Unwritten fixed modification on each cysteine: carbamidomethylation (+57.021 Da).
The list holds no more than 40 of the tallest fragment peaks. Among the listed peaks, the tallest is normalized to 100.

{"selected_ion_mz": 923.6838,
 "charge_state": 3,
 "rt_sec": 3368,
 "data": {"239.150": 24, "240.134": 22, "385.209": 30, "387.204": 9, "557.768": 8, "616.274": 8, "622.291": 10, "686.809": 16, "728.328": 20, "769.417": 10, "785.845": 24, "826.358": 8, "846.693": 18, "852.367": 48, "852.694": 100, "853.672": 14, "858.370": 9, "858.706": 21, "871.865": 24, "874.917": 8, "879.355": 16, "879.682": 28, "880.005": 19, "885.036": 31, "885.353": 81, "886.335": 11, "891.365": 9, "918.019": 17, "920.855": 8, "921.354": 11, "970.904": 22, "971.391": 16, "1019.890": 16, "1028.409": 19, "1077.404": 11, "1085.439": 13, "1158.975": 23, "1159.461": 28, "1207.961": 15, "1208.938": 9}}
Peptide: QKFNDS[Phospho]EGDDT[Phospho]EETEDYRQFR (confidence 0.99)
Modified residues: phosphorylation on S6 and phosphorylation on T11
Precursor error: +0.7 ppm
Backbone bonds with an ion: 5 of 20
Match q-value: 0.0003
Organism: Homo sapiens
Stretches of unproven order: Q1-E7, G8-T11, T14-D16, Y17-R21
Peaks accounted for: 239.150 -> b2-H2O | 240.134 -> b2-NH3 | 385.209 -> y5 2+ | 387.204 -> b3-NH3 | 557.768 -> y8 2+ | 616.274 -> b5-NH3 | 622.291 -> y9 2+ | 686.809 -> y10 2+ | 728.328 -> y11-H3PO4 2+ | 769.417 -> y5 | 785.845 -> y12-H3PO4 2+ | 871.865 -> y14-H3PO4 2+ | 918.019 -> p-NH3 3+ | 920.855 -> y14 2+ | 921.354 -> y14 2+ isotope | 1019.890 -> y16-H3PO4 2+ | 1077.404 -> y17-H3PO4 2+ | 1207.961 -> y19-H3PO4 2+

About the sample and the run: The sample originates from Homo sapiens. Protease for the digest: trypsin. Run on Q Exactive HF-X, fragmented with HCD.